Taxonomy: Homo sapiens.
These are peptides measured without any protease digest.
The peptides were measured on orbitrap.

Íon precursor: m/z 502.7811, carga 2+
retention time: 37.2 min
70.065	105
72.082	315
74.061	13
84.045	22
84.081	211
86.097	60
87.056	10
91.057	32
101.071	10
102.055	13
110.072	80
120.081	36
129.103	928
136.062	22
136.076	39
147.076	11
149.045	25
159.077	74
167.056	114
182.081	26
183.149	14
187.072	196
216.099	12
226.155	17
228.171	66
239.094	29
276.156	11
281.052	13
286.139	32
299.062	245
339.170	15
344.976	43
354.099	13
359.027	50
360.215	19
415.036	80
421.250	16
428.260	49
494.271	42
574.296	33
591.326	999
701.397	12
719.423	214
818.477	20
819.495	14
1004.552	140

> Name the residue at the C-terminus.
It is tyrosine (Y).

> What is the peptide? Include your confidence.
DAVKPGVRY
Estimated confidence: very strong

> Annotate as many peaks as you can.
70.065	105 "imm. P"
72.082	315 "imm. V"
74.061	13 "n/a"
84.045	22 "n/a"
84.081	211 "imm. K-NH3"
86.097	60 "n/a"
87.056	10 "n/a"
91.057	32 "n/a"
101.071	10 "n/a"
102.055	13 "n/a"
110.072	80 "n/a"
120.081	36 "n/a"
129.103	928 "n/a"
136.062	22 "n/a"
136.076	39 "imm. Y"
147.076	11 "n/a"
149.045	25 "n/a"
159.077	74 "a2"
167.056	114 "n/a"
182.081	26 "y1"
183.149	14 "n/a"
187.072	196 "b2"
216.099	12 "n/a"
226.155	17 "int. KP"
228.171	66 "int. VK"
239.094	29 "n/a"
276.156	11 "n/a"
281.052	13 "n/a"
286.139	32 "b3"
299.062	245 "n/a"
339.170	15 "n/a"
344.976	43 "n/a"
354.099	13 "n/a"
359.027	50 "n/a"
360.215	19 "y6^2"
415.036	80 "n/a"
421.250	16 "n/a"
428.260	49 "n/a"
494.271	42 "y4"
574.296	33 "y5-NH3"
591.326	999 "y5"
701.397	12 "n/a"
719.423	214 "y6"
818.477	20 "y7"
819.495	14 "n/a"
1004.552	140 "precursor"

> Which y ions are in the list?
y1, y4, y5, y6 and y7.